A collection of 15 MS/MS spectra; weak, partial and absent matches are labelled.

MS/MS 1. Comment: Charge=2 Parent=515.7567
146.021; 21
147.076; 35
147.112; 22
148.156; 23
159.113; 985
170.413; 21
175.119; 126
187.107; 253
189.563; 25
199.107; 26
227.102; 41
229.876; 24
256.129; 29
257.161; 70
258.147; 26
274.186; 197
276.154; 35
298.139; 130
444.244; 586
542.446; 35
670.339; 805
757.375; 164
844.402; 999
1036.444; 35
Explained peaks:
147.112 → y(1)
276.154 → y(2)
444.244 → y(4)
670.339 → y(6)
757.375 → y(7)
844.402 → y(8)
187.107 → b(2)
258.147 → y(2)-H2O
256.129 → b(3)-H2O
159.113 → a(2)
199.107 → internal PE-CO
227.102 → internal PE
298.139 → internal EPA
Peptide call: SVSSPEPAEK (prob. 99%)

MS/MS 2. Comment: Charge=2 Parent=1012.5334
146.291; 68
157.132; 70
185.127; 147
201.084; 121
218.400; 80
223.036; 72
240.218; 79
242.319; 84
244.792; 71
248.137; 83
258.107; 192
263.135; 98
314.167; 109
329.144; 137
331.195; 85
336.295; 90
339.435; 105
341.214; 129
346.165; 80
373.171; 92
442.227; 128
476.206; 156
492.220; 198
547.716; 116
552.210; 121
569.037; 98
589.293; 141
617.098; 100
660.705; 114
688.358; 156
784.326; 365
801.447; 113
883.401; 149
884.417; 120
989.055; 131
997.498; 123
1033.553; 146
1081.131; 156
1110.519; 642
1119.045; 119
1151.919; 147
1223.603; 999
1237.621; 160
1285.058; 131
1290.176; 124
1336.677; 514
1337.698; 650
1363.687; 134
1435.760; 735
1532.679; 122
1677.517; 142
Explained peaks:
492.220 → y(4)
784.326 → y(6)
883.401 → y(7)
1110.519 → y(9)
1223.603 → y(10)
1336.677 → y(11)
1435.760 → y(12)
185.127 → b(2)
314.167 → b(3)
442.227 → b(4)
589.293 → b(5)
688.358 → b(6)
801.447 → b(7)
373.171 → y(3)-H2O
157.132 → a(2)
201.084 → internal AE
258.107 → internal EQ
263.135 → internal VY
329.144 → internal AEQ
341.214 → internal LLN
476.206 → internal AEQF
Peptide call: LAEQFVLLNLVYETT[+27.9949]DK (prob. 55%) or LAEQFVLLNLVYET[+27.9949]TDK (prob. 30%)

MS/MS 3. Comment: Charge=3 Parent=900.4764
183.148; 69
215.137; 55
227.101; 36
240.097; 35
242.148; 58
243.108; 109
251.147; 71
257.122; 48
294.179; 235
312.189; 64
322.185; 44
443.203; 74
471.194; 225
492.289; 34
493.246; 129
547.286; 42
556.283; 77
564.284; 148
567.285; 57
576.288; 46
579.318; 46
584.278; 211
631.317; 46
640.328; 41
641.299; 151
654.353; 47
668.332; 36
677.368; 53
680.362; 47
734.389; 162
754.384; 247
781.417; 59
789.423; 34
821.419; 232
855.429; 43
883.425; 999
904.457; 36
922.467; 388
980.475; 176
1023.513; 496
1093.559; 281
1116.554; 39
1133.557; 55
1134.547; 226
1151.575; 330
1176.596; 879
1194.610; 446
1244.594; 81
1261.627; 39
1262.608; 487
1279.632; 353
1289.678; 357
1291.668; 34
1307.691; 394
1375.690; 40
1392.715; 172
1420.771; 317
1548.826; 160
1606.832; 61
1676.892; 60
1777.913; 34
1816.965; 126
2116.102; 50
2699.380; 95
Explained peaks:
243.108 → y(2)
493.246 → y(4)
564.284 → y(5)
677.368 → y(6)
734.389 → y(7)
821.419 → y(8)
922.467 → y(9)
1023.513 → y(10)
1151.575 → y(11)
576.288 → y(11)^2
1279.632 → y(12)
1392.715 → y(13)
1606.832 → y(15)
1816.965 → y(17)
2116.102 → y(20)
789.423 → y(22)^3
471.194 → b(4)
584.278 → b(5)
641.299 → b(6)
754.384 → b(7)
883.425 → b(8)
980.475 → b(9)
1093.559 → b(10)
547.286 → b(10)^2
1194.610 → b(11)
1307.691 → b(12)
654.353 → b(12)^2
1420.771 → b(13)
1548.826 → b(14)
1676.892 → b(15)
1777.913 → b(16)
904.457 → y(9)-H2O
1133.557 → y(11)-H2O
1134.547 → y(11)-NH3
567.285 → y(11)-H2O^2
1261.627 → y(12)-H2O
1262.608 → y(12)-NH3
631.317 → y(12)-H2O^2
1375.690 → y(13)-NH3
1176.596 → b(11)-H2O
1289.678 → b(12)-H2O
443.203 → a(4)
556.283 → a(5)
855.429 → a(8)
2699.380 → precursor
215.137 → internal IT
227.101 → internal EP
242.148 → internal LQ
251.147 → internal HL
257.122 → internal QQ
294.179 → internal PIT-H2O
312.189 → internal PIT
322.185 → internal AHL
Peptide call: DFAHLGLEPITLLQQTTSGLAHLHS (prob. 99%)

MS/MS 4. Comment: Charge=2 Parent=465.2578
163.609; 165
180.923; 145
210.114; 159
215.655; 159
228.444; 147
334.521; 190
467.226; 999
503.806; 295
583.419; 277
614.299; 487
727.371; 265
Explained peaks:
467.226 → b(4)
614.299 → b(5)
727.371 → b(6)
Peptide call: DTLHFLAL (prob. 60%)

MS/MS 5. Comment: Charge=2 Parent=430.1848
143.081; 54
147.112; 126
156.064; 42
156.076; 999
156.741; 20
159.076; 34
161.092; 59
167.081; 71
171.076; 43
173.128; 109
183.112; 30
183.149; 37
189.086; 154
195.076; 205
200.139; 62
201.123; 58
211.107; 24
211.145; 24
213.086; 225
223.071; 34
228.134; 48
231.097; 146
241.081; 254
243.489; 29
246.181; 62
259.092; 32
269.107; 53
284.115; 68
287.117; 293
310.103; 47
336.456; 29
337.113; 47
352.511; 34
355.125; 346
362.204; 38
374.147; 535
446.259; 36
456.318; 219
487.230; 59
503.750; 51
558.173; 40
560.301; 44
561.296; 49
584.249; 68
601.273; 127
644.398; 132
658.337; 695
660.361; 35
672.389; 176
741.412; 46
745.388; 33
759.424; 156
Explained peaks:
156.076 → y(1)
287.117 → y(2)
374.147 → y(3)
487.230 → y(4)
601.273 → y(5)
259.092 → b(2)
269.107 → y(2)-H2O
584.249 → y(5)-NH3
241.081 → b(2)-H2O
355.125 → b(3)-H2O
231.097 → a(2)
173.128 → internal LS-CO
183.112 → internal LS-H2O
200.139 → internal NL-CO
201.123 → internal LS
228.134 → internal NL
Peptide call: EENLSMH (prob. 99%)

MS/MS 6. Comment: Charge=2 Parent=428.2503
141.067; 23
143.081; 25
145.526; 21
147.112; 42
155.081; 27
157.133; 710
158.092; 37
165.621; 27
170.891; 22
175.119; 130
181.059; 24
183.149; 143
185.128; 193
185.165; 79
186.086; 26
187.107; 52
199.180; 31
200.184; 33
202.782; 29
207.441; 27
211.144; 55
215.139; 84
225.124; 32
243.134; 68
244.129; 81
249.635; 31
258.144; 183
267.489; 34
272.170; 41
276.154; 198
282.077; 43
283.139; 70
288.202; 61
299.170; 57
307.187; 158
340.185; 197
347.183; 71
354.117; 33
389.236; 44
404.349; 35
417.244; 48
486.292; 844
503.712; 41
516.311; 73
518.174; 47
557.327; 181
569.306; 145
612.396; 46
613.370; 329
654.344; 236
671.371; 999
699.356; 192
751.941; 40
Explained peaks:
147.112 → y(1)
276.154 → y(2)
389.236 → y(3)
486.292 → y(4)
557.327 → y(5)
671.371 → y(6)
185.128 → b(2)
299.170 → b(3)
258.144 → y(2)-H2O
654.344 → y(6)-NH3
157.133 → a(2)
158.092 → internal NA-CO
183.149 → internal PI-CO
186.086 → internal NA
211.144 → internal PI
215.139 → internal IE-CO
225.124 → internal IE-H2O
243.134 → internal IE
283.139 → internal NAP
340.185 → internal PIE
Peptide call: ALNAPIEK (prob. 99%)

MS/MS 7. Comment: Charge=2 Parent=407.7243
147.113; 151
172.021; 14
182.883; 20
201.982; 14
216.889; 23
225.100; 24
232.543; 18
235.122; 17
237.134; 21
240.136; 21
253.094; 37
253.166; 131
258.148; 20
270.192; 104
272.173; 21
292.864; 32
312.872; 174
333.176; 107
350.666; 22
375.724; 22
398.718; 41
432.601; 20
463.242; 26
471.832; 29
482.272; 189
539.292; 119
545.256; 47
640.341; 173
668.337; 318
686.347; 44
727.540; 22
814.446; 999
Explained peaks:
147.113 → y(1)
333.176 → y(3)
545.256 → y(5)
270.192 → b(2)
482.272 → b(4)
539.292 → b(5)
668.337 → b(6)
258.148 → y(2)-H2O
253.166 → b(2)-NH3
640.341 → a(6)
398.718 → precursor-H2O^2
814.446 → precursor
Peptide call: IRPDGEK (prob. 90%)

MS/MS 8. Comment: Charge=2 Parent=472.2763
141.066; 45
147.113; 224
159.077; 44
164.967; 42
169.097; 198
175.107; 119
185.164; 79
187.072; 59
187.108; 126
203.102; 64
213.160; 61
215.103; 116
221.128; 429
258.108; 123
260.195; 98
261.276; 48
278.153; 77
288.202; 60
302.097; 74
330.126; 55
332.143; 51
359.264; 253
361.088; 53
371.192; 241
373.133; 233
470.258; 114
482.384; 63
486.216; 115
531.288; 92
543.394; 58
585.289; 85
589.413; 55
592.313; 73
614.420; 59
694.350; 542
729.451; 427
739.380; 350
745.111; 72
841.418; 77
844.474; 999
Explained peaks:
147.113 → y(1)
260.195 → y(2)
359.264 → y(3)
543.394 → y(5)
614.420 → y(6)
729.451 → y(7)
844.474 → y(8)
215.103 → b(2)
330.126 → b(3)
585.289 → b(6)
187.108 → a(2)
159.077 → internal DA-CO
185.164 → internal IV-CO
187.072 → internal DA
213.160 → internal IV
258.108 → internal DAA
302.097 → internal DDA
371.192 → internal DAAI
373.133 → internal DDAA
Peptide call: VDDAAIVIK (prob. 99%)

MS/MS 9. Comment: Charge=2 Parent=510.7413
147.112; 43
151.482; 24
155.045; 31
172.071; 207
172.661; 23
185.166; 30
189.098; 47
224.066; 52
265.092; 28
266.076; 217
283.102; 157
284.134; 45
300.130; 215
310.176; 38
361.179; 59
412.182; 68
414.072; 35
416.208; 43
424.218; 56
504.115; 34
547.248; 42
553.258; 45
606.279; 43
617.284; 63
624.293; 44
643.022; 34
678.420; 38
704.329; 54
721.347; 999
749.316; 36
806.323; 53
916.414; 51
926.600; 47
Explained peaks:
147.112 → y(1)
310.176 → y(2)
424.218 → y(3)
553.258 → y(4)
624.293 → y(5)
721.347 → y(6)
361.179 → y(6)^2
172.071 → b(2)
300.130 → b(3)
704.329 → y(6)-NH3
155.045 → b(2)-NH3
283.102 → b(3)-NH3
412.182 → internal PAEN
Peptide call: NGQPAENYK (prob. 99%)

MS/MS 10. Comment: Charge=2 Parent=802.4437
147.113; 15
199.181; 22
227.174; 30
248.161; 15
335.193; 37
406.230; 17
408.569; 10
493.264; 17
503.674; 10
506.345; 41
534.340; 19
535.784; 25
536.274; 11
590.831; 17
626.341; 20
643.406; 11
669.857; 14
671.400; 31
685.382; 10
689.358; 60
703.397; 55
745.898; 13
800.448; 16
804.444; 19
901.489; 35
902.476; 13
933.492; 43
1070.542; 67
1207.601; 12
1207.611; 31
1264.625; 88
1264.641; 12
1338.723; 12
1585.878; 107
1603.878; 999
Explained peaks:
147.113 → y(1)
248.161 → y(2)
335.193 → y(3)
406.230 → y(4)
493.264 → y(5)
703.397 → y(7)
804.444 → y(8)
933.492 → y(9)
1070.542 → y(10)
535.784 → y(10)^2
1207.611 → y(11)
1264.625 → y(12)
689.358 → y(13)^2
745.898 → y(14)^2
227.174 → b(2)
534.340 → b(5)
671.400 → b(6)
800.448 → b(7)
901.489 → b(8)
685.382 → y(7)-H2O
590.831 → b(11)-H2O^2
626.341 → b(12)-H2O^2
1338.723 → b(13)-H2O
669.857 → b(13)-H2O^2
199.181 → a(2)
506.345 → a(5)
643.406 → a(6)
1603.878 → precursor
Peptide call: LLIGHHETPLSASTK (prob. 99%)

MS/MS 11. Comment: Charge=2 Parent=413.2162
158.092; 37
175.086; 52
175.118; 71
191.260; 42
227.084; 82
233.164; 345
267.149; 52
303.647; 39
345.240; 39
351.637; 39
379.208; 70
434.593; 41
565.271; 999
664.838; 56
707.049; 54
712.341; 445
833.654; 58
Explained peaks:
175.118 → y(1)
379.208 → y(3)
565.271 → y(5)
712.341 → y(6)
158.092 → y(1)-NH3
233.164 → a(2)
Peptide call: LFGEGFR (prob. 98%)

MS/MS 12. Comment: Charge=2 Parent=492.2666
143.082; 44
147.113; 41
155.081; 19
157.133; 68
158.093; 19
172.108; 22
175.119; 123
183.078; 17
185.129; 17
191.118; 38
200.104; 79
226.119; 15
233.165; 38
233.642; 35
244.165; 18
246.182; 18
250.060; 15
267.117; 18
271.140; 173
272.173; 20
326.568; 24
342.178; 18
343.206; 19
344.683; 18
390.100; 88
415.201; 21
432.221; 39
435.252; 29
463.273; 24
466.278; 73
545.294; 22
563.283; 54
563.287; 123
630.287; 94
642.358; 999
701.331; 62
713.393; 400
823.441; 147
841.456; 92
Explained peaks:
175.119 → y(1)
432.221 → y(3)
642.358 → y(5)
713.393 → y(6)
841.456 → y(7)
143.082 → b(2)
271.140 → b(3)
342.178 → b(4)
158.093 → y(1)-NH3
823.441 → y(7)-H2O
172.108 → internal AQ-CO
200.104 → internal AQ
Peptide call: AAQAPIQER (prob. 99%)

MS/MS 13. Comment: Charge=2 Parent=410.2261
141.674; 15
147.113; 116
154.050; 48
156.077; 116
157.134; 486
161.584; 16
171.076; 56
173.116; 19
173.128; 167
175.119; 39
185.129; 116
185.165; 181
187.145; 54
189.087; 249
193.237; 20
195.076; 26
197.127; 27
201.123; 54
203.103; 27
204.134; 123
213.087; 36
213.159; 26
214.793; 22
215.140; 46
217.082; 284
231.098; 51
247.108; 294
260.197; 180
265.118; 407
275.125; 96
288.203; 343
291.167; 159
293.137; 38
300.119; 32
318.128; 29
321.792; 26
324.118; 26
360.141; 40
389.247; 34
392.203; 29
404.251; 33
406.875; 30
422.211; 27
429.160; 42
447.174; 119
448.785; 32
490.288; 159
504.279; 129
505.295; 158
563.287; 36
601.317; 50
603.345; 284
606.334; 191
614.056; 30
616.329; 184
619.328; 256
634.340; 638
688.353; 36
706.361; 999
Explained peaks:
147.113 → y(1)
260.197 → y(2)
490.288 → y(4)
619.328 → y(5)
706.361 → y(6)
201.123 → b(2)
601.317 → y(5)-H2O
688.353 → y(6)-H2O
173.128 → a(2)
300.119 → internal SET-H2O
318.128 → internal SET
360.141 → internal ETE
447.174 → internal SETE
Peptide call: LSETELK (prob. 99%)

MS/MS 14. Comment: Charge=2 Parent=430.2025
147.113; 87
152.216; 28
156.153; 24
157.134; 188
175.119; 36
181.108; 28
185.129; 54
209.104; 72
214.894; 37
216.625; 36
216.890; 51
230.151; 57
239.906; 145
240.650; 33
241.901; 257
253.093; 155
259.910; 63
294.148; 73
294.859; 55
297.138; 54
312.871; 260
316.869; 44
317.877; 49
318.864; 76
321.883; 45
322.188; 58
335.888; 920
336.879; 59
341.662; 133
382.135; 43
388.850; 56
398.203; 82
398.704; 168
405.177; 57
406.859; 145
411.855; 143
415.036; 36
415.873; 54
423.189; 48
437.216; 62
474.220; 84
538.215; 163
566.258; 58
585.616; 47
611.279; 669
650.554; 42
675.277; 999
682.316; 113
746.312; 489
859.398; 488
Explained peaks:
147.113 → y(1)
294.148 → y(2)
423.189 → y(3)
538.215 → y(4)
675.277 → y(5)
746.312 → y(6)
185.129 → b(2)
322.188 → b(3)
437.216 → b(4)
566.258 → b(5)
230.151 → y(2)-CH4SO
405.177 → y(3)-H2O
474.220 → y(4)-CH4SO
611.279 → y(5)-CH4SO
682.316 → y(6)-CH4SO
157.134 → a(2)
398.203 → precursor-CH4SO^2
859.398 → precursor
382.135 → internal HDE
Peptide call: LAHDEM[+15.9949]K (prob. 99%)

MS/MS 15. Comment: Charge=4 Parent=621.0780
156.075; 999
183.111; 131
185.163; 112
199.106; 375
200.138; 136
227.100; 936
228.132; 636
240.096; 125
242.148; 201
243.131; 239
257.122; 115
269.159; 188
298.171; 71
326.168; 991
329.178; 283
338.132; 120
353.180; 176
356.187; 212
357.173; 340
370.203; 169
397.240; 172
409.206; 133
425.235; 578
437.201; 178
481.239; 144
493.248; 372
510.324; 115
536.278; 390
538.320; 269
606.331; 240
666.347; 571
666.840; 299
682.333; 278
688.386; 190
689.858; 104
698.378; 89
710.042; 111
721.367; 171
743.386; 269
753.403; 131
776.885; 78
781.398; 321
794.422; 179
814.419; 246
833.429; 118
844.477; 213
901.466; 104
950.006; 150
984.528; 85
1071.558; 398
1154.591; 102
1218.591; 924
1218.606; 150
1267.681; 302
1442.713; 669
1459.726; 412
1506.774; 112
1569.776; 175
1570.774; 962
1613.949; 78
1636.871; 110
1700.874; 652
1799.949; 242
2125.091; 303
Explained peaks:
156.075 → y(1)
269.159 → y(2)
356.187 → y(3)
493.248 → y(4)
606.331 → y(5)
743.386 → y(6)
814.419 → y(7)
984.528 → y(9)
1071.558 → y(10)
536.278 → y(10)^2
1218.606 → y(11)
666.347 → y(12)^2
1459.726 → y(13)
1700.874 → y(15)
1799.949 → y(16)
950.006 → y(17)^2
2125.091 → y(19)
228.132 → b(3)
357.173 → b(4)
682.333 → b(7)
781.398 → b(8)
1267.681 → y(12)-CH4SO
1442.713 → y(13)-NH3
721.367 → y(13)-H2O^2
1569.776 → y(14)-H2O
1570.774 → y(14)-NH3
1636.871 → y(15)-CH4SO
1154.591 → b(22)-H2O^2
200.138 → a(3)
329.178 → a(4)
753.403 → a(8)
199.106 → internal EP-CO
227.100 → internal EP
242.148 → internal LQ
243.131 → internal LE
257.122 → internal QQ
326.168 → internal PEV
370.203 → internal LQQ
425.235 → internal PEVV
538.320 → internal PEVVL
Peptide call: GGLEPEVVLQQLM[+15.9949]SGLAHLHSLH (prob. 99%)

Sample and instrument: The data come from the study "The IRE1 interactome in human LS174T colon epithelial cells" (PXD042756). Sample source (organism): Homo sapiens. Digestion: trypsin. The mass spectrometer was Q Exactive. Where isotope peaks gave a fragment's charge, it was converted to its singly charged m/z.